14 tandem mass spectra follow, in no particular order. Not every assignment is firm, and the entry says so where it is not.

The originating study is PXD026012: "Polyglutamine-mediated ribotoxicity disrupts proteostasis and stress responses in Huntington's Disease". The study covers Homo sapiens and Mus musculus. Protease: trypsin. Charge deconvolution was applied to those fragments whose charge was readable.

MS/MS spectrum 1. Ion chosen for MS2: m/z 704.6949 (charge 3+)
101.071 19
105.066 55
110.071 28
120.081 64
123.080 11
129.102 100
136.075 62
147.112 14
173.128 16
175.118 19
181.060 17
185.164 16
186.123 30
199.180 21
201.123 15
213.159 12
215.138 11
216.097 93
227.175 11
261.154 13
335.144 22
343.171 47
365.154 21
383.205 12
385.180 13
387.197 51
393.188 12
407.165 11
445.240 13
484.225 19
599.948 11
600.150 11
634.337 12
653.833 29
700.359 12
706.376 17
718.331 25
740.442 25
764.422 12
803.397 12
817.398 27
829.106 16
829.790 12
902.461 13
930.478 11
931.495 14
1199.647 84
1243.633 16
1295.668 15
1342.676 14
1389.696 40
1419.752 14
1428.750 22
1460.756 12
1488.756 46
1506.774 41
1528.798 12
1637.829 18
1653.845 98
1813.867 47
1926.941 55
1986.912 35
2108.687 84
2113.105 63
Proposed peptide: GKIGLDFC[+57.0215]KYLVLDEADR
P(correct): 0.90
Formula: C94H150N24O29S
Theoretical neutral mass: 2111.0721 Da
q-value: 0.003
Neutral mass: 2111.063 Da
Peak assignments: 175.118 y1, 718.331 y6, 817.398 y7, 930.478 y8, 1813.867 y15, 1926.941 y16, 186.123 b2, 1295.668 b11, 343.171 y3-H2O, 120.081 F immonium, 136.075 Y immonium

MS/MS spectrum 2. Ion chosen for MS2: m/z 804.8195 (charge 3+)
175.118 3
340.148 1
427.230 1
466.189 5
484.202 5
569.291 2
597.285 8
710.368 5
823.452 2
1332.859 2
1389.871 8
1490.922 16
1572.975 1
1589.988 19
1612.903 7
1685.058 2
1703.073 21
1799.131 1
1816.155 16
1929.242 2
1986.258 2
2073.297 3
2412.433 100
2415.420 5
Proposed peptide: [-17.0265]-QLDSGLLLVTGPLVINRVPLRR
P(correct): 0.90
Formula: C109H190N32O29
Theoretical neutral mass: 2411.4376 Da
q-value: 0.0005
Neutral mass: 2411.437 Da
Peak assignments: 175.118 y1, 1332.859 y11, 1389.871 y12, 1490.922 y13, 1589.988 y14, 1703.073 y15, 1816.155 y16, 1929.242 y17, 1986.258 y18, 2073.297 y19, 340.148 b3, 484.202 b5, 597.285 b6, 710.368 b7, 823.452 b8, 1572.975 y14-NH3, 1685.058 y15-H2O, 1799.131 y16-NH3, 466.189 b5-H2O, 569.291 a6, 2412.433 prec

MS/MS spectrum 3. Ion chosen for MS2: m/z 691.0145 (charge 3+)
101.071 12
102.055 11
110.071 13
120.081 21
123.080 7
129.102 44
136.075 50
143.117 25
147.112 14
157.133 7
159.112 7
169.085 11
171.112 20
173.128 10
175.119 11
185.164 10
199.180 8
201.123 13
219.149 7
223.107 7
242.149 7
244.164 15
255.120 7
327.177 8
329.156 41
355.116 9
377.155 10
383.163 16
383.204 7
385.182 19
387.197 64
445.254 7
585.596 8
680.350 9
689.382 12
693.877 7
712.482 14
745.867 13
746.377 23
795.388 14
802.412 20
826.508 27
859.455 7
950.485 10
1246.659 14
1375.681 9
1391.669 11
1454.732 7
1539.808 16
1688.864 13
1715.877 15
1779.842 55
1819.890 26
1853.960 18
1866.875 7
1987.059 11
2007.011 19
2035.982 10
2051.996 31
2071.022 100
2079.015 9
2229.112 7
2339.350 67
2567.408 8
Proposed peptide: GC[+57.0215]HLLVATPGRLVDM[+15.9949]MER
P(correct): 0.60
Alternatives: GC[+57.0215]HLLVATPGRLVDMM[+15.9949]ER, probability 0.30
Neutral mass: 2070.022 Da
Peak assignments (first sequence): 175.119 y1, 1391.669 y12, 745.867 y13(2+), 802.412 y14(2+), 1853.960 y16, 355.116 b3, 680.350 b6, 2071.022 prec, 102.055 E immonium, 110.071 H immonium

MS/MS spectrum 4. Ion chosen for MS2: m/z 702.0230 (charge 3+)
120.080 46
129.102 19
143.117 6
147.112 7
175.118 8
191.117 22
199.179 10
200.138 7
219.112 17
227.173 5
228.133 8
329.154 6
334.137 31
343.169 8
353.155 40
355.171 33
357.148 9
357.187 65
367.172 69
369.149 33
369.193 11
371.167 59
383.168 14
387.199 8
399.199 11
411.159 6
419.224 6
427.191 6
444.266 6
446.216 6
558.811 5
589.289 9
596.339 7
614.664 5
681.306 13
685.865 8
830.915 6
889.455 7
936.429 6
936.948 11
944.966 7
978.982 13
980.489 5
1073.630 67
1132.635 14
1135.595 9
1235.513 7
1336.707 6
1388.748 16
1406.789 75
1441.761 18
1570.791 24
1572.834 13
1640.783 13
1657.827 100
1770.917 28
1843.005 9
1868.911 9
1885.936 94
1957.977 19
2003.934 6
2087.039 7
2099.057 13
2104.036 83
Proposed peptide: FADLSEAANRNNDALRQAK
P(correct): 0.90
Formula: C87H142N30O31
Theoretical neutral mass: 2103.0457 Da
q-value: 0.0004
Neutral mass: 2103.047 Da
Peak assignments: 147.112 y1, 685.865 y12(2+), 1441.761 y13, 1570.791 y14, 1657.827 y15, 1770.917 y16, 1885.936 y17, 978.982 y18(2+), 219.112 b2, 334.137 b3, 129.102 y1-H2O, 200.138 y2-H2O, 1640.783 y15-NH3, 1868.911 b17-H2O, 191.117 a2, 2104.036 prec, 120.080 F immonium

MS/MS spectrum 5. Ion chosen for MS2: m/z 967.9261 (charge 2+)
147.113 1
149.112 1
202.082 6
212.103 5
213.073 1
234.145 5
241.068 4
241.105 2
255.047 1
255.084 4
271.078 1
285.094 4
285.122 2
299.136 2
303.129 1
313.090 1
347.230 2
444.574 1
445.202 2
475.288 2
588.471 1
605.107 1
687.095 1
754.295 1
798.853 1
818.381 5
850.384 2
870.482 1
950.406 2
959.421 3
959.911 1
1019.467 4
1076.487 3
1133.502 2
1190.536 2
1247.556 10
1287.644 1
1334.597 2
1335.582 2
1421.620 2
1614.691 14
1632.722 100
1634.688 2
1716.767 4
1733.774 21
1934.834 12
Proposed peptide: NSTPNSSGGGGGGSGGNDQLSK
P(correct): 0.99
Formula: C73H119N27O35
Theoretical neutral mass: 1933.8362 Da
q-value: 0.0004
Neutral mass: 1933.838 Da
Peak assignments: 147.113 y1, 234.145 y2, 347.230 y3, 475.288 y4, 1019.467 y11, 1076.487 y12, 1133.502 y13, 1190.536 y14, 1247.556 y15, 1334.597 y16, 1421.620 y17, 1632.722 y19, 1733.774 y20, 202.082 b2, 303.129 b3, 1614.691 y19-H2O, 285.122 b3-H2O, 959.421 prec-NH3(2+), 1934.834 prec, 212.103 int. PN, 299.136 int. PNS

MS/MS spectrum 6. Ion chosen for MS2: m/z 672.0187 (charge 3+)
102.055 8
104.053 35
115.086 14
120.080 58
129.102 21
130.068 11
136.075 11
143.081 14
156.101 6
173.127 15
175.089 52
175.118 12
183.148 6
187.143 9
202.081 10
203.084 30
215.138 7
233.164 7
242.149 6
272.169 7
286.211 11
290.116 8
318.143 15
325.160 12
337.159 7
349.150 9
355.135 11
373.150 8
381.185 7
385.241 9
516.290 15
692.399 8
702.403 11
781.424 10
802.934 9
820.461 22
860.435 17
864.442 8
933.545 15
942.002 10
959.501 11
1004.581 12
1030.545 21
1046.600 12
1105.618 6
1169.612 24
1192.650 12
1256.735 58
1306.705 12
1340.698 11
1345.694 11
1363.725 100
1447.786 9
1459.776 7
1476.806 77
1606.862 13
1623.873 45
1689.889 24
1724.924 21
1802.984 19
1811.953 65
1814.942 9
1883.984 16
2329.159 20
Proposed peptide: MASTFIGNSTAIQELFKR
P(correct): 0.95
Formula: C89H144N24O27S
Theoretical neutral mass: 2013.0353 Da
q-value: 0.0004
Neutral mass: 2013.034 Da
Peak assignments: 175.118 y1, 692.399 y5, 820.461 y6, 933.545 y7, 1004.581 y8, 1192.650 y10, 1306.705 y11, 1363.725 y12, 1476.806 y13, 1623.873 y14, 1724.924 y15, 1811.953 y16, 942.002 y17(2+), 203.084 b2, 290.116 b3, 1459.776 y13-NH3, 373.150 b4-H2O, 175.089 a2, 202.081 int. NS, 242.149 int. IQ, 102.055 E immonium, 104.053 M immonium, 120.080 F immonium

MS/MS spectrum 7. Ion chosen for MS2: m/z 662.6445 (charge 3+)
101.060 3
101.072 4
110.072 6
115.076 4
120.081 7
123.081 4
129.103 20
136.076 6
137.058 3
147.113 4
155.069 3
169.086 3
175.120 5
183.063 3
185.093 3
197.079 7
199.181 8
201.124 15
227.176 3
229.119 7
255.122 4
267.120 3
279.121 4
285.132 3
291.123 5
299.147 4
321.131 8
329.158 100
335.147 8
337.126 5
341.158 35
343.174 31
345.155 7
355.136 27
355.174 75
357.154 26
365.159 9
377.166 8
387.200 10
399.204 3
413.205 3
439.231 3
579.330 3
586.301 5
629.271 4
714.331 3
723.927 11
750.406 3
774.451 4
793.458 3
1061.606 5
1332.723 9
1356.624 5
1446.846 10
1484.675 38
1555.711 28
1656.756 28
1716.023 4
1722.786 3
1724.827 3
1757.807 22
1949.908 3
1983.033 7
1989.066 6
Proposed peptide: DLTTAGAVTQC[+57.0215]YRDMGAR
P(correct): 0.90
Formula: C80H132N26O29S2
Theoretical neutral mass: 1984.9095 Da
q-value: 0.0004
Neutral mass: 1984.912 Da
Peak assignments: 175.120 y1, 629.271 y10(2+), 1356.624 y11, 714.331 y12(2+), 1484.675 y13, 1555.711 y14, 1656.756 y15, 1757.807 y16, 229.119 b2, 413.205 b4-H2O, 201.124 a2, 101.072 Q immonium, 136.076 Y immonium

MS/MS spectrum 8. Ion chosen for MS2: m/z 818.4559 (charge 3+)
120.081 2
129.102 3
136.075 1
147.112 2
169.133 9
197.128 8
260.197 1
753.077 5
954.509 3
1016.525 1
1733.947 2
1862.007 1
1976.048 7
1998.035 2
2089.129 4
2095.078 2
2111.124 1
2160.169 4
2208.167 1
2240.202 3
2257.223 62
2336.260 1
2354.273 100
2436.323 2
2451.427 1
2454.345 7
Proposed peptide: VPPAINQFTQALDRQTATQLLK
P(correct): 0.90
Formula: C109H181N31O33
Theoretical neutral mass: 2452.3438 Da
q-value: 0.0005
Neutral mass: 2452.346 Da
Peak assignments: 147.112 y1, 260.197 y2, 1733.947 y15, 1862.007 y16, 1976.048 y17, 2089.129 y18, 2160.169 y19, 2257.223 y20, 753.077 y20(3+), 2354.273 y21, 197.128 b2, 129.102 y1-H2O, 2240.202 y20-NH3, 2336.260 y21-H2O, 169.133 a2, 120.081 F immonium

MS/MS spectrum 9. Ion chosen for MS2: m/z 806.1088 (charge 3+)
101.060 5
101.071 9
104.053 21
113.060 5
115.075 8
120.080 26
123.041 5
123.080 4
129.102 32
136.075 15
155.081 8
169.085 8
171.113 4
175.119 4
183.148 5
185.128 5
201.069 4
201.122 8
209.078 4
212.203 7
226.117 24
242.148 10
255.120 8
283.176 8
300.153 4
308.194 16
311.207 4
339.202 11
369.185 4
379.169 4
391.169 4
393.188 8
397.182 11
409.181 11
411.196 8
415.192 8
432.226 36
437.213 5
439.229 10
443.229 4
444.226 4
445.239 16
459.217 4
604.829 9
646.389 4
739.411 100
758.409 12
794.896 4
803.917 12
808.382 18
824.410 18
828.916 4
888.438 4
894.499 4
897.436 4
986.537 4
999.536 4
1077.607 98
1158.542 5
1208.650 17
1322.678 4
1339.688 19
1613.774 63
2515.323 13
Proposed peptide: QILLGPNTGLSGGMPGALPPLPGKM
P(correct): 0.90
Formula: C108H182N28O30S2
Theoretical neutral mass: 2415.3018 Da
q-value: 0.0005
Neutral mass: 2415.305 Da
Peak assignments: 432.226 y4, 739.411 y7, 1077.607 y11, 604.829 y12(2+), 1322.678 y14, 242.148 b2, 894.499 b9, 1208.650 b13, 1339.688 b14, 415.192 y4-NH3, 101.071 a1, 226.117 int. PGA, 283.176 int. PGK, 308.194 int. LPP, 339.202 int. PGAL, 104.053 M immonium

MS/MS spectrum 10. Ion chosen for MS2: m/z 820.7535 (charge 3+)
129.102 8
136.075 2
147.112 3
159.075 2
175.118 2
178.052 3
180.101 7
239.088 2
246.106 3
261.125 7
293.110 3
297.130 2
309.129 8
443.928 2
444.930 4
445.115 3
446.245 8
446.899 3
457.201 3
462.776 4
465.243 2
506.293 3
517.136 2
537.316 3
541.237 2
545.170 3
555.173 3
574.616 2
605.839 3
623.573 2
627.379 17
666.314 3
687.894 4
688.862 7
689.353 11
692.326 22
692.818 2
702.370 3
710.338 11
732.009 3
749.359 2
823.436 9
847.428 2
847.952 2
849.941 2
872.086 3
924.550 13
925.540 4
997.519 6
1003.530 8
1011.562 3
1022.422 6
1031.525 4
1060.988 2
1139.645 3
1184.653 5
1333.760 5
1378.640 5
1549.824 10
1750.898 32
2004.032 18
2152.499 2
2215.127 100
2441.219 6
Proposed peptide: TGSPGGPGVGGSPGGGAAGASPSLPPSAKK
P(correct): 0.90
Formula: C104H170N32O37
Theoretical neutral mass: 2459.2405 Da
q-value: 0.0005
Neutral mass: 2459.239 Da
Peak assignments: 147.112 y1, 627.379 y6, 924.550 y9, 462.776 y9(2+), 506.293 y10(2+), 1139.645 y12, 605.839 y13(2+), 1549.824 y18, 1750.898 y21, 2004.032 y24, 2215.127 y27, 159.075 b2, 246.106 b3, 457.201 b6, 710.338 b9, 129.102 y1-H2O, 692.326 b9-H2O, 749.359 b10-H2O, 465.243 int. PGGPGV

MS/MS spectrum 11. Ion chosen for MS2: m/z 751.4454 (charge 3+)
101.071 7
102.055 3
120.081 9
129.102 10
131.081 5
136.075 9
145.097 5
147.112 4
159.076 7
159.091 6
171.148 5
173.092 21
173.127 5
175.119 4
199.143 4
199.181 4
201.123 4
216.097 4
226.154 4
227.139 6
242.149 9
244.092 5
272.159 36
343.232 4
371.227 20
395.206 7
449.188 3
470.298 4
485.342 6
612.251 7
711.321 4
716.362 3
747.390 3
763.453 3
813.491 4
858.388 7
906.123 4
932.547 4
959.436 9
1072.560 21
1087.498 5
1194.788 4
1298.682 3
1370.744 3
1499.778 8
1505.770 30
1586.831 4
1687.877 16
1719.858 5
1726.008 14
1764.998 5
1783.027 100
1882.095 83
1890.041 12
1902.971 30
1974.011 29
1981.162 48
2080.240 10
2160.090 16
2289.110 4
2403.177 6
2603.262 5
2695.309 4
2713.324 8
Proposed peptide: TAVVVGTVTDDVRILEVPKLK
P(correct): 0.90
Formula: C101H178N26O31
Theoretical neutral mass: 2251.3151 Da
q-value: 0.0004
Neutral mass: 2251.314 Da
Peak assignments: 147.112 y1, 485.342 y4, 1194.788 y10, 763.453 y13(2+), 1726.008 y15, 1783.027 y16, 1882.095 y17, 1981.162 y18, 2080.240 y19, 173.092 b2, 272.159 b3, 371.227 b4, 470.298 b5, 129.102 y1-H2O, 932.547 y17-H2O(2+), 145.097 a2, 343.232 a4, 131.081 int. GT-CO, 159.076 int. GT, 171.148 int. VV-CO, 173.127 int. TV-CO, 199.143 int. VV, 201.123 int. TV, 226.154 int. PK, 102.055 E immonium

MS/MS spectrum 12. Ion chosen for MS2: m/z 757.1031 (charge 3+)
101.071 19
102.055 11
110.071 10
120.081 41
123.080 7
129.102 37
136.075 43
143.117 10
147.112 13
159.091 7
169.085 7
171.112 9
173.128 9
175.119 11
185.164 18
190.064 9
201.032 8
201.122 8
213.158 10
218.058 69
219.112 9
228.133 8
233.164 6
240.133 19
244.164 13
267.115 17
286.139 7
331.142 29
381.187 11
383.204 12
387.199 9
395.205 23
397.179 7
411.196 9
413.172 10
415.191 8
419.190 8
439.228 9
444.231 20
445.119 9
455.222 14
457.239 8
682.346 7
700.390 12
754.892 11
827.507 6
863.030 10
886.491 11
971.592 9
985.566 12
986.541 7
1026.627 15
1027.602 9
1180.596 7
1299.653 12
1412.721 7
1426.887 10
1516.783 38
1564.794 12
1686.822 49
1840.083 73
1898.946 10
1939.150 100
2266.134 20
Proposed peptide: GC[+57.0215]IVDANLSVLNLVIVKKGEK
P(correct): 0.90
Formula: C100H177N27O30S
Theoretical neutral mass: 2268.2875 Da
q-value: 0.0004
Neutral mass: 2268.287 Da
Peak assignments: 147.112 y1, 1426.887 y13, 827.507 y15(2+), 863.030 y16(2+), 1840.083 y17, 1939.150 y18, 1026.627 y19(2+), 218.058 b2, 331.142 b3, 129.102 y1-H2O, 190.064 a2, 286.139 int. VDA, 102.055 E immonium

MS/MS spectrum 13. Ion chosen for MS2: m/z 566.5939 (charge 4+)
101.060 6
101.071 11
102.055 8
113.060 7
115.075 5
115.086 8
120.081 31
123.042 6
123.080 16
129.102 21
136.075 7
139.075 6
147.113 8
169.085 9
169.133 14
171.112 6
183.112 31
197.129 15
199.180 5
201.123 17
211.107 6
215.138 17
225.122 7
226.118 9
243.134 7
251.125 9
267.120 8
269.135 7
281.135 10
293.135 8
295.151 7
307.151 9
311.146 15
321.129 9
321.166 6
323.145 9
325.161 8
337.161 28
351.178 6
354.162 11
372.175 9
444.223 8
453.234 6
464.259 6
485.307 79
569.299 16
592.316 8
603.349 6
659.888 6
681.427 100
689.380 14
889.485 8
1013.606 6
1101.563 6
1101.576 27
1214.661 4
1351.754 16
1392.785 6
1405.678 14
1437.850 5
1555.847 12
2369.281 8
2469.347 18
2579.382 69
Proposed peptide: EIEVGGGRKAIIIFVPVPQLK
P(correct): 0.90
Formula: C106H179N27O27
Theoretical neutral mass: 2262.3464 Da
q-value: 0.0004
Neutral mass: 2262.346 Da
Peak assignments: 147.113 y1, 485.307 y4, 681.427 y6, 243.134 b2, 372.175 b3, 129.102 y1-H2O, 225.122 b2-H2O, 354.162 b3-H2O, 453.234 b4-H2O, 603.349 b12-H2O(2+), 659.888 b13-H2O(2+), 102.055 a1, 215.138 a2, 101.071 Q immonium, 120.081 F immonium

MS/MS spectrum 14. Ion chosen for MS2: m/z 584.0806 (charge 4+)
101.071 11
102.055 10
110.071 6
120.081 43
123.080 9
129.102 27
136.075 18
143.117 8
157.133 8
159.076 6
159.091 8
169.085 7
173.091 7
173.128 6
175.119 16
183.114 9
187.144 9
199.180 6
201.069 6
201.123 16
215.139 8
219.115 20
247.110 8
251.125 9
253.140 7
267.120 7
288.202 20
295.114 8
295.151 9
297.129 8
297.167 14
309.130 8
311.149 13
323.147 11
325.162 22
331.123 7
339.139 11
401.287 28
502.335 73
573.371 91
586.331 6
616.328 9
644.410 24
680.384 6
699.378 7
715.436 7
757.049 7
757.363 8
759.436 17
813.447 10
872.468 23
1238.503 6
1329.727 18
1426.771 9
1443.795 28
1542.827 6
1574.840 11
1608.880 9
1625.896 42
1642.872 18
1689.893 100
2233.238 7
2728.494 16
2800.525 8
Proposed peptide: M[+15.9949]VINRLEKLFVTNDAATILR
P(correct): 0.99
Formula: C103H177N29O30S
Theoretical neutral mass: 2332.2937 Da
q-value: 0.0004
Neutral mass: 2332.293 Da
Peak assignments: 175.119 y1, 288.202 y2, 401.287 y3, 502.335 y4, 573.371 y5, 644.410 y6, 759.436 y7, 247.110 b2, 872.468 b7, 1689.893 b14, 183.114 b2-CH4SO, 1443.795 b12-NH3, 1625.896 b14-CH4SO, 219.115 a2, 173.091 int. AT, 173.128 int. VT-CO, 187.144 int. TI-CO, 201.123 int. VT, 215.139 int. TI, 331.123 int. TND, 102.055 E immonium, 120.081 F immonium